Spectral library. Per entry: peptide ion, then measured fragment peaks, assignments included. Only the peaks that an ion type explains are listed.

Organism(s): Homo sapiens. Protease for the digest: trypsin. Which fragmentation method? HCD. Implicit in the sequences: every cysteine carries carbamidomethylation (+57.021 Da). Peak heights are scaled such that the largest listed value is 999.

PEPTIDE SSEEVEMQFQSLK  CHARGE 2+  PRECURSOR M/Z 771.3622
-----
129.102;155 [y1-H2O]
147.077;250 [a2]
147.113;314 [y1]
175.072;214 [b2]
259.092;291 [internal-EE]
286.105;363 [b3-H2O]
304.116;248 [b3]
347.229;211 [y3]
415.146;202 [b4-H2O]
433.159;261 [b4]
622.363;304 [y5]
750.415;270 [y6]
881.457;426 [y7]
1010.501;999 [y8]
1109.563;501 [y9]
-----
Certainty: confident, 99%

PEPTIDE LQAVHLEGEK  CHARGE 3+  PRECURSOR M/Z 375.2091
-----
101.072;108 [Imm-Q]
110.072;287 [Imm-H]
129.103;603 [y1-H2O]
130.087;386 [y1-NH3]
147.113;999 [y1]
225.123;130 [b2-NH3]
242.150;486 [b2]
333.176;111 [y3]
356.686;277 [y6++]
497.257;201 [y9-NH3++]
575.299;156 [y5]
712.360;140 [y6]
-----
Certainty: confident, 99%

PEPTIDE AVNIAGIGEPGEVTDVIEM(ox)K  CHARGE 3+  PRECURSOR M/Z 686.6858
-----
102.056;201 [Imm-E]
129.103;194 [y1-H2O]
143.118;469 [a2]
147.113;172 [y1]
155.082;237 [internal-PG]
171.113;409 [b2]
187.071;235 [internal-GE]
200.140;257 [internal-NI-CO]
201.122;125 [internal-VT]
228.134;203 [internal-NI]
276.136;94 [y2-H2O]
284.124;619 [internal-GEP]
285.156;838 [b3]
294.148;339 [y2]
299.172;147 [internal-NIA]
356.193;160 [internal-NIAG]
383.192;276 [internal-PGEV]
398.241;268 [b4]
405.180;251 [y3-H2O]
423.192;274 [y3]
441.283;87 [a5]
452.251;92 [b5-NH3]
469.278;214 [b5]
472.281;119 [y4-CH4SO]
509.273;93 [b6-NH3]
526.300;258 [b6]
536.277;379 [y4]
571.346;111 [y5-CH4SO]
585.311;229 [y11-CH4SO++]
599.265;147 [internal-PGEVTD]
608.301;132 [y11-H2O++]
617.306;999 [y11++]
635.344;265 [y5]
639.388;185 [b7]
750.372;374 [y6]
787.421;330 [y7-CH4SO]
825.449;181 [b9]
851.418;704 [y7]
886.487;152 [y8-CH4SO]
950.489;302 [y8]
1136.561;142 [y10]
1169.611;197 [y11-CH4SO]
1233.602;416 [y11]
-----
Certainty: confident, 99%